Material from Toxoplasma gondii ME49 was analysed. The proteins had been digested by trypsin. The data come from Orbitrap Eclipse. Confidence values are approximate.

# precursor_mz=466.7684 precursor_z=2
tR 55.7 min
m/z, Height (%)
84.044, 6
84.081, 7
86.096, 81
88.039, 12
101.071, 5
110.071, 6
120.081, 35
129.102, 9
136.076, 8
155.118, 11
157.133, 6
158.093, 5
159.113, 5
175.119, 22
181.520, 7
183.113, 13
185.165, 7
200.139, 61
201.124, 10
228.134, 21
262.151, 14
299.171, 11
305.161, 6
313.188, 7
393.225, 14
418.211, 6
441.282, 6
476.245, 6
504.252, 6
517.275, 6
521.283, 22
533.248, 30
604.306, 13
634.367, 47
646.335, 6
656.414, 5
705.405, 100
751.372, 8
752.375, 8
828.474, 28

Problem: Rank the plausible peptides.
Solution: NLALQAFR
Match probability: 99%
Other possibilities: n/a

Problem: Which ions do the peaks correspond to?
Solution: 175.119 = y1 | 393.225 = y3 | 521.283 = y4 | 634.367 = y5 | 705.405 = y6 | 228.134 = b2 | 299.171 = b3 | 158.093 = y1-NH3 | 305.161 = y2-NH3 | 504.252 = y4-NH3 | 200.139 = a2 | 313.188 = ALQ internal | 84.044 = immonium Q-NH3 | 86.096 = immonium L/I | 101.071 = immonium Q | 120.081 = immonium F
Likely co-fragmented peptide: RFNDIFSVNER (3+, m/z 466.24): 517.275 = y4 | 533.248 = b4 | 604.306 = y5 | 646.335 = b5 | 751.372 = y6